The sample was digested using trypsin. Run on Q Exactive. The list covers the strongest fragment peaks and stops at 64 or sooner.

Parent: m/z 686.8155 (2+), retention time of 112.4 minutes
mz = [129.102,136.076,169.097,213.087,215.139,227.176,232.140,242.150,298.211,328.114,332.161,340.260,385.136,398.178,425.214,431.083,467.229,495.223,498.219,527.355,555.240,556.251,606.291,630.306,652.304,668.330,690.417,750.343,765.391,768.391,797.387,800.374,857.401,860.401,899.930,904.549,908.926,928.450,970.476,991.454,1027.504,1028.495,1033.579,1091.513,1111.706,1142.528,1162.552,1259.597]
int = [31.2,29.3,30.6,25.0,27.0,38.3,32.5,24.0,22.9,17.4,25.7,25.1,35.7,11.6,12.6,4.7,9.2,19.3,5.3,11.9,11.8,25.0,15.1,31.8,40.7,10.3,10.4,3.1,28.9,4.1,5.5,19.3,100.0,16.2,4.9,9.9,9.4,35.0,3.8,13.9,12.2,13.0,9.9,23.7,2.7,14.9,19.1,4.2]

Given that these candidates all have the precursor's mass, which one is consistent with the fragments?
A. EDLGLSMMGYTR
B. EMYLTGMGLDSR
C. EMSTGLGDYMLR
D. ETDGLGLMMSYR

ETDGLGLMMSYR (D).

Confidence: near certain, 99%
Ions assigned: 136.076 [imm Y]; 213.087 [b2-H2O]; 328.114 [b3-H2O]; 385.136 [b4-H2O]; 425.214 [y3]; 498.219 [b5-H2O]; 555.240 [b6-H2O]; 556.251 [y4]; 668.330 [b7-H2O]; 800.374 [y6]; 857.401 [y7]; 970.476 [y8]; 1027.504 [y9]; 1142.528 [y10]
Probably mixed in: IPAYYISFADGR (2+), giving 232.140 [y2]; 652.304 [y6]; 928.450 [y8]; 1091.513 [y9]; 1162.552 [y10]; 1259.597 [y11]